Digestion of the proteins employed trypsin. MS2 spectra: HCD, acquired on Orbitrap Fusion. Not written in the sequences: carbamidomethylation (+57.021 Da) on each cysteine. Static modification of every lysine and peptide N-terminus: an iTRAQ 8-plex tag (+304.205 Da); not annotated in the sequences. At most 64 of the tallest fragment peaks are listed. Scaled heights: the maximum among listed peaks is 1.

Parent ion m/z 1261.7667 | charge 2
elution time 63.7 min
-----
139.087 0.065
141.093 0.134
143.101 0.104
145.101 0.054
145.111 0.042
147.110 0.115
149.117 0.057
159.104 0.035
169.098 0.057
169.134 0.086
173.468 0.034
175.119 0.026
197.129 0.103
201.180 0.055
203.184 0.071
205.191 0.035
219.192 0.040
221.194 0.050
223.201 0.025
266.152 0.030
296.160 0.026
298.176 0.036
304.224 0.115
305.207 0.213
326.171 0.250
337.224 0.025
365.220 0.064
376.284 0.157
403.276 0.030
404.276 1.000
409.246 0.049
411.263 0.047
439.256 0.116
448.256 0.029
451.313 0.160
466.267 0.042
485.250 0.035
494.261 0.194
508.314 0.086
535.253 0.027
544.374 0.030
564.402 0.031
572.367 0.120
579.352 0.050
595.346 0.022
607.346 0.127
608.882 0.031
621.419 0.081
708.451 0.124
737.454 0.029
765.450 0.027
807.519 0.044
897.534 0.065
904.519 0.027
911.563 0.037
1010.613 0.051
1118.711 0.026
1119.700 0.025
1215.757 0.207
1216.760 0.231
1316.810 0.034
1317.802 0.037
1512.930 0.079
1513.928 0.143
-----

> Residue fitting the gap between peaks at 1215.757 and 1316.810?
The separation is 101.053, consistent with threonine (T) at residue mass 101.048.

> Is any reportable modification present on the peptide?
No, nothing to report.

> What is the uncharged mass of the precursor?
Taking the proton mass 1.00728 off the m/z and then multiplying by 2 gives 2521.519 Da.

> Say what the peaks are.
451.31 is y1 +K; 564.40 is y2 +L; 621.42 is y3 +G; 708.45 is y4 +S; 807.52 is y5 +V; 1118.71 is y8 +PTL; 1215.76 is y9 +P; 1316.81 is y10 +T; 1512.93 is y12 +PV; 404.28 is b1 +V; 572.37 is b3 +PA; 897.53 is b6 +PVE; 1010.61 is b7 +I; 376.28 is a1; 544.37 is a3; 296.16 is TPP internal; 298.18 is PVT internal; 326.17 is PVE internal; 439.26 is PVEI internal; 494.26 is PAPVE internal; 508.31 is PPTLV internal; 1216.76 is y9+i; 1513.93 is y12+i

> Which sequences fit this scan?
VPAPVEIPVTPPTLVSGLK
Match probability: 0.99
Other candidates: none found

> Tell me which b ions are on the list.
b1, b3, b6 and b7.

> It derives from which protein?
Titin (A0A8D0P1X1), residues 887 to 905; it is shared, with other genes numbering 31.

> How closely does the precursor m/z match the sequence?
Using the theoretical m/z of 1261.7745, one obtains an error of -6.2 ppm.